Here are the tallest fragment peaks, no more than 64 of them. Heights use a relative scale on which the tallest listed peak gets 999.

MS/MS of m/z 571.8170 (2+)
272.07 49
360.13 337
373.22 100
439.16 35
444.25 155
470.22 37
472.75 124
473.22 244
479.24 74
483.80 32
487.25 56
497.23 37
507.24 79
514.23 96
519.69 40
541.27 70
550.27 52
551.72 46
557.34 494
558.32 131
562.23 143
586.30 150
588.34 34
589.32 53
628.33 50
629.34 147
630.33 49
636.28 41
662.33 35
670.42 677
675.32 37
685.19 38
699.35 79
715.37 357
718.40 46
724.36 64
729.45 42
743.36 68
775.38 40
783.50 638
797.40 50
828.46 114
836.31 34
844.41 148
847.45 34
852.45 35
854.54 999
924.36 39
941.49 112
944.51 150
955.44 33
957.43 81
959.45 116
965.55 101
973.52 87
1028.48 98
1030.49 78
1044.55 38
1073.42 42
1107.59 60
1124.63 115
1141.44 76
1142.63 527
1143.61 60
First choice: C[+57.0215]QALILAPTR (99%)
Molecular formula: C49H87N15O14S; Calculated mass: 1141.6278 Da; Explained intensity: 53%; Bonds covered: 6 of 9; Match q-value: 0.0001
Fragment matches:
272.07 49 b2-NH3
360.13 337 b3
373.22 100 y3
439.16 35 ?
444.25 155 y4
470.22 37 ?
472.75 124 ?
473.22 244 b4
479.24 74 ?
483.80 32 ?
487.25 56 ?
497.23 37 ?
507.24 79 ?
514.23 96 ?
519.69 40 ?
541.27 70 ?
550.27 52 ?
551.72 46 ?
557.34 494 y5
558.32 131 ?
562.23 143 ?
586.30 150 b5
588.34 34 ?
589.32 53 ?
628.33 50 ?
629.34 147 ?
630.33 49 ?
636.28 41 ?
662.33 35 ?
670.42 677 y6
675.32 37 ?
685.19 38 ?
699.35 79 ?
715.37 357 ?
718.40 46 ?
724.36 64 ?
729.45 42 ?
743.36 68 ?
775.38 40 ?
783.50 638 y7
797.40 50 ?
828.46 114 ?
836.31 34 ?
844.41 148 ?
847.45 34 ?
852.45 35 ?
854.54 999 y8
924.36 39 ?
941.49 112 ?
944.51 150 ?
955.44 33 ?
957.43 81 ?
959.45 116 ?
965.55 101 ?
973.52 87 ?
1028.48 98 ?
1030.49 78 ?
1044.55 38 ?
1073.42 42 ?
1107.59 60 ?
1124.63 115 ?
1141.44 76 ?
1142.63 527 prec
1143.61 60 ?

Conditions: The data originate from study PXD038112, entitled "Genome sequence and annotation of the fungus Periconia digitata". Sample source (organism): Periconia digitata. Sample conditions: strain: Y3 (CNCM I-4278); material: mycelium. The enzyme used for digestion was trypsin. Mass spectrometer used: timsTOF Pro.